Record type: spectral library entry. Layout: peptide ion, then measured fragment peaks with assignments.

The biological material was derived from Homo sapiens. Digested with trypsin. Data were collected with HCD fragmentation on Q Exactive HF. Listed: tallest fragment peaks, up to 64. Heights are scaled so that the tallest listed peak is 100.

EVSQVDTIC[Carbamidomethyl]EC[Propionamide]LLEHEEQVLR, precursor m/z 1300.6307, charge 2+
1728.808: 100 y13, 910.472: 81 y7, 1039.514: 60 y8, 1292.119: 60 p-NH3²⁺, 1152.591: 47 y9
1440.723: 42 y11 13C, 1439.728: 40 y11, 2058.966: 37 y16 13C, 1187.059: 35 y19²⁺ 13C, 426.198: 34 b4-H2O
1568.771: 32 y12, 1291.635: 31 p-H2O²⁺, 1265.679: 30 y10, 1048.884: 29, 216.098: 29 int(SQ)
773.408: 27 y6, 1841.855: 26 y14, 972.472: 24 y15²⁺ 13C, 865.399: 23, 1283.615: 23
644.370: 22 y5, 1248.660: 22 y10-NH3, 1842.882: 22, 817.766: 21, 229.118: 21 b2
543.275: 20 b5, 201.122: 20 a2, 2057.966: 20 y16, 1186.561: 13 y19²⁺, 444.210: 13 b4
1021.496: 13 y8-H2O, 1143.559: 13, 1942.908: 11 y15, 741.342: 11 b7-H2O, 1134.559: 11
929.088: 11, 971.977: 11 y15²⁺, 525.269: 10 b5-H2O, 515.332: 9 y4, 430.190: 9 int(SQVD)
1029.488: 9 y16²⁺, 821.539: 9, 387.273: 8 y3, 204.087: 8, 198.087: 7 int(SQ-H2O)
641.303: 7, 408.187: 7, 316.153: 6 b3, 298.141: 6 b3-H2O, 183.150: 6
211.107: 6 b2-H2O, 226.117: 5
Reliability: 0.90

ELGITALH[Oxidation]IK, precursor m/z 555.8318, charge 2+
86.097: 100 Imm-L/I, 698.420: 45, 215.139: 40 a2, 129.102: 28 y1-H2O, 143.118: 25 int(LG-CO)
225.123: 23 b2-H2O, 84.081: 19 Imm-K-NH3, 120.081: 18, 597.374: 17 y5, 868.521: 15 y8
526.335: 15 y4, 197.128: 14, 84.045: 12 Imm-E-H2O, 254.150: 11, 300.155: 11 b3
439.230: 11 int(TALH[Oxidation]), 367.237: 11, 396.226: 9 y3-NH3, 110.072: 9 Imm-H, 136.076: 9
147.113: 9 y1, 115.087: 8, 102.055: 8 a1, 243.133: 8 b2, 413.251: 7 y3
130.086: 7 y1-NH3, 175.119: 6, 598.368: 6, 219.149: 6, 366.709: 6
811.517: 6, 552.311: 5, 338.182: 5 int(ALH[Oxidation]), 685.358: 5, 159.092: 5
282.145: 5 b3-H2O, 478.268: 5, 101.071: 4, 87.056: 4, 141.102: 4
130.065: 4, 226.156: 4, 167.093: 4, 177.102: 4, 929.454: 4
272.160: 3 a3, 680.406: 3 b7-H2O, 230.115: 3, 385.245: 3 int(LGIT), 141.066: 3
496.273: 3 b5-H2O, 98.061: 3, 366.208: 3, 159.077: 3, 260.197: 3 y2
204.134: 3, 267.145: 3 int(LH[Oxidation]), 171.112: 3 int(LG), 549.306: 3, 91.905: 3
688.840: 2, 240.133: 2, 183.113: 2, 186.124: 2
Reliability: 0.90